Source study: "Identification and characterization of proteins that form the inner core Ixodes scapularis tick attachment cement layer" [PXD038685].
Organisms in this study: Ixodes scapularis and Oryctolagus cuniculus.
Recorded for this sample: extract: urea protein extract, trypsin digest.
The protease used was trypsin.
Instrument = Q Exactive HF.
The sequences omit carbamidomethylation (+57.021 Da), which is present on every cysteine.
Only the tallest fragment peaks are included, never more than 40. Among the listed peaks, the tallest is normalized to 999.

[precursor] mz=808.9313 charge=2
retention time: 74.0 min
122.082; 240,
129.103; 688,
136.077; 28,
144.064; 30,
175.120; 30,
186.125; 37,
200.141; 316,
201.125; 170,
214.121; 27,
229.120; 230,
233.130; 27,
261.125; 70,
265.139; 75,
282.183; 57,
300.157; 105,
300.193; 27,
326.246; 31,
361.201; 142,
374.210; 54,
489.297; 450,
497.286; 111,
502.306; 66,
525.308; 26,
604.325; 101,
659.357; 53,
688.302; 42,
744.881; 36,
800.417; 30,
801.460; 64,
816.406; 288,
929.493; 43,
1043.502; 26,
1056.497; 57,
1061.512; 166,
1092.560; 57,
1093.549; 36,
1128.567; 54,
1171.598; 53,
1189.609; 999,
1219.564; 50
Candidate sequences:
1. DLAKPYIPDDWRK: secure, 99%
Molecular formula: C75H113N19O21; Theoretical neutral mass: 1615.8358 Da; Precursor error: +7.5 ppm; Bond coverage: 8 of 12; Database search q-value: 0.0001; Residues the ladder does not order: D1-L2, P8-D9, W11-K13
What each peak is:
  489.297 y3
  604.325 y4
  816.406 y6
  929.493 y7
  1092.560 y8
  1189.609 y9
  659.357 y10^2
  229.120 b2
  300.157 b3
  525.308 b5
  801.460 b7
  1128.567 b10
  129.103 y1-18
  1171.598 y9-18
  201.125 a2
  800.417 precursor-17^2
  200.141 internal AK
  233.130 internal PY-28
  261.125 internal PY
  374.210 internal PYI
  502.306 internal KPYI
  136.077 immonium Y
Probably mixed in: VSLVYGQMNEPPGAR [z=2] - y1 175.120, b3 300.193, y5 497.286, y10 1056.497, y11 1219.564